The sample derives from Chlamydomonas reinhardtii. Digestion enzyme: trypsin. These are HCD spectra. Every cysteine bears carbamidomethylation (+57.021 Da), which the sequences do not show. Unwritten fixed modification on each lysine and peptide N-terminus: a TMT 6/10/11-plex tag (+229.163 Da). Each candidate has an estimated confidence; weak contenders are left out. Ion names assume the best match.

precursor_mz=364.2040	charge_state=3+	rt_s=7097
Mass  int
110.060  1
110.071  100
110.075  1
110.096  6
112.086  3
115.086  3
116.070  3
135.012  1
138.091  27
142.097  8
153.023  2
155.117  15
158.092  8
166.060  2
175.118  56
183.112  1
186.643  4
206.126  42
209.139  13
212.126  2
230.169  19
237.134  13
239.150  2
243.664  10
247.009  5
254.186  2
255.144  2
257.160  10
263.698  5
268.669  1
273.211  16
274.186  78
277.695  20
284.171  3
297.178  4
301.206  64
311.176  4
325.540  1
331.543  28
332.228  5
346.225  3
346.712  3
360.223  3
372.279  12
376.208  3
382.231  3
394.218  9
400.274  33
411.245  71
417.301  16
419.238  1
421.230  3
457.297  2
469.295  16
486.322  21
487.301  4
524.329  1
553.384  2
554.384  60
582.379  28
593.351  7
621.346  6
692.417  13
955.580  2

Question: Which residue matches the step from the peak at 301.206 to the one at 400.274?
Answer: The residue mass of valine (V) is 99.068, which matches the gap of 99.068.

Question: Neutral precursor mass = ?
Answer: The calculation (m/z − 1.00728) × 3 returns 1089.590 Da.

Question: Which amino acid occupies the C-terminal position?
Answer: Arginine (R).

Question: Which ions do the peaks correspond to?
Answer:
175.118,y1
274.186,y2
411.245,y3
206.126,y3++
524.329,y4
301.206,b1
400.274,b2
158.092,y1-NH3
257.160,y2-NH3
394.218,y3-NH3
593.351,y5-H3PO4
297.178,y5-H3PO4++
692.417,y6-H3PO4
346.712,y6-H3PO4++
469.295,b3-H3PO4
582.379,b4-H3PO4
360.223,b5-H3PO4++
273.211,a1
372.279,a2
331.543,precursor-H3PO4+++
209.139,int. HV-CO
237.134,int. HV
110.071,imm. H
112.086,imm. R-NH3
230.169,cleaved tag

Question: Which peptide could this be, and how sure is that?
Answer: AVS[+79.9663]IHVR
How sure: 0.99

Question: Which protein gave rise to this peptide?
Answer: Uncharacterized protein (CHLRE_03g156700v5, A0A2K3DW27), residues 902 to 908.

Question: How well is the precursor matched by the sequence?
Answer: Calculation gives m/z 364.2039, hence an error of +0.3 ppm.